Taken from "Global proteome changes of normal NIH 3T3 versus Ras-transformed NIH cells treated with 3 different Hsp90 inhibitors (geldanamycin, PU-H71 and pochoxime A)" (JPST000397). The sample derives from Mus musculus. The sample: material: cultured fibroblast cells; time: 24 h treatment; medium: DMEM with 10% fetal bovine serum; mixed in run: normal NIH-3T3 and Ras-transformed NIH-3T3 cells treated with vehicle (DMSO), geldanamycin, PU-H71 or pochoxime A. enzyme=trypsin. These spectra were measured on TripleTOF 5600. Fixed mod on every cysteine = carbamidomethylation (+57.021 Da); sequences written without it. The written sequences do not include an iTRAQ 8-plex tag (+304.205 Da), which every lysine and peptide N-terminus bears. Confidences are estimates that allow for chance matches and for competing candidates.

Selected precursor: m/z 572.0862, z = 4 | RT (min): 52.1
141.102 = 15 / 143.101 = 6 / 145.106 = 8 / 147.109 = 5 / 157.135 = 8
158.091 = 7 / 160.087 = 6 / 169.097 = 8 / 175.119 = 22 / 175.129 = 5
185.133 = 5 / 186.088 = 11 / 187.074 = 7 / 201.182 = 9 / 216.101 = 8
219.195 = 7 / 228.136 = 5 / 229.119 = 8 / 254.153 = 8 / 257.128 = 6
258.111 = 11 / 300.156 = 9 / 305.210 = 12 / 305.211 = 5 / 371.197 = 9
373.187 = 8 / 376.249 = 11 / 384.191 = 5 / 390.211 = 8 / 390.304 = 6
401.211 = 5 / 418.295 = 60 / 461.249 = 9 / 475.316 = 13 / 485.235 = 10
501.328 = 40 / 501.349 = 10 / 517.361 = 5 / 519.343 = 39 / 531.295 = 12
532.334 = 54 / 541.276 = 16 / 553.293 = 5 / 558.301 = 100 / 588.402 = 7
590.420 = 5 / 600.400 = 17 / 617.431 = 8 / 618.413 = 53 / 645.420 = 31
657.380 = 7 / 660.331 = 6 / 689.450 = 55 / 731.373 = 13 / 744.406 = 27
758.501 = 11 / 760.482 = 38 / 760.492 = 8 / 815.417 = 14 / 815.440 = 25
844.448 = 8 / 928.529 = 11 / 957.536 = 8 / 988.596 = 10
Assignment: ITVAALDAANLLASVPASQR, good
Modified residues: only the fixed ones
Formula: C93[13C]7H173N28[15N]O31
Backbone bonds with an ion: 14 of 19
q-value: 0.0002
Protein: Chondroitin sulfate proteoglycan 4 (Cspg4, Q8VHY0)
Measured neutral mass: 2284.316 Da
Interpreted peaks:
- int. PA-CO, 141.102
- y1-NH3, 158.091
- int. PA, 169.097
- y1, 175.119
- int. AN, 186.088
- int. DA, 187.074
- int. SQ, 216.101
- int. NL, 228.136
- int. LD, 229.119
- int. DAA, 258.111
- int. ALD, 300.156
- tag ion, 305.211
- int. AALD, 371.197
- y3-NH3, 373.187
- int. PASQ, 384.191
- y3, 390.211
- a1, 390.304
- b1, 418.295
- y4, 461.249
- b2-H2O, 501.328
- b2, 519.343
- y5-NH3, 541.276
- y5, 558.301
- a3, 590.420
- b3-H2O, 600.400
- b3, 618.413
- y6, 657.380
- b4, 689.450
- y7, 744.406
- b5, 760.492
- y8, 815.440
- y9, 928.529
- b7, 988.596